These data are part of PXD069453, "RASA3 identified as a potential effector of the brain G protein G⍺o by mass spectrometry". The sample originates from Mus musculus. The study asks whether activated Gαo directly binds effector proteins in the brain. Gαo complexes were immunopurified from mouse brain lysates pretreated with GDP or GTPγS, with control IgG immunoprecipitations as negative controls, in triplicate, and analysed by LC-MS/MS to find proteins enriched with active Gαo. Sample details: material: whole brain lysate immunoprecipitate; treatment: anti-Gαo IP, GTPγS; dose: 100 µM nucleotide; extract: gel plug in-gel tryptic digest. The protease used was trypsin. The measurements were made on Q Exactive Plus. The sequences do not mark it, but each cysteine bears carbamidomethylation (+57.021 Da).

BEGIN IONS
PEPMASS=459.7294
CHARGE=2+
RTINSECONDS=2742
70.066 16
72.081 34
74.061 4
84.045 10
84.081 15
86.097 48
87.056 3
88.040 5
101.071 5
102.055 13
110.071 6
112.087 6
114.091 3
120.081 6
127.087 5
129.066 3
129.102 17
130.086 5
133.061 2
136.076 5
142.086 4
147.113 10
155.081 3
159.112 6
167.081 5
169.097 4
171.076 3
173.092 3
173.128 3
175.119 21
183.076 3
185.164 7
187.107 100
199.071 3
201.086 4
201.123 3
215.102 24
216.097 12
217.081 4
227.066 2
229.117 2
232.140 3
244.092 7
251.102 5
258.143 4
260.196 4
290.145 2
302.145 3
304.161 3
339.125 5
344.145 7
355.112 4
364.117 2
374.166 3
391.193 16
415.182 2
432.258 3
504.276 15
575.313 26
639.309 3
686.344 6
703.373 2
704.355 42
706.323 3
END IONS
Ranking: {"DVEALSQ(deam)R": "almost certain, 99%"}
PTMs: deamidation on Q7
Chemical formula: C37H63N11O16
Error: -1.3 ppm
Intensity explained: 67%
Protein: Myosin-10 (Myh10, Q61879)
Residues: 1400-1407
Taxon: Mus musculus
Residues the ladder does not order: D1-V2
Peaks accounted for: 187.107 is a2 | 86.097 is imm. L/I | 704.355 is y6 | 72.081 is imm. V | 575.313 is y5 | 215.102 is b2 | 175.119 is y1 | 391.193 is y3 | 504.276 is y4 | 102.055 is imm. E | 84.045 is imm. E-H2O | 344.145 is b3 | 112.087 is imm. R-NH3 | 686.344 is y6-H2O | 88.040 is a1 | 201.086 is int EA | 217.081 is int SQ(deam) | 201.123 is int LS | 173.092 is int EA-CO | 304.161 is y2 | 374.166 is y3-NH3 | 173.128 is int LS-CO | 199.071 is int SQ(deam)-H2O | 183.076 is int EA-H2O | 229.117 is int VE | 415.182 is b4